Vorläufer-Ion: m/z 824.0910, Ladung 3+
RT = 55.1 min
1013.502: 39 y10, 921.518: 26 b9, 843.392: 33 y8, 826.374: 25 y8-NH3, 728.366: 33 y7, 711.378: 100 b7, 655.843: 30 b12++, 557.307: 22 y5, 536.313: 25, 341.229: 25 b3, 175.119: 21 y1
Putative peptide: RLAPGTDPIQNFFAVDNGPGLDR (prob. 90%)
Modifications: none; Mass error: +4.5 ppm; Protein match: Collagen alpha-1(VII) chain (Col7a1, Q63870); Species: Mus musculus

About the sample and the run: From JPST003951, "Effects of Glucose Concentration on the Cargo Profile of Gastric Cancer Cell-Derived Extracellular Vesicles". Organism of origin: Mus musculus. The proteins underwent trypsin digestion. These spectra were measured on Q Exactive.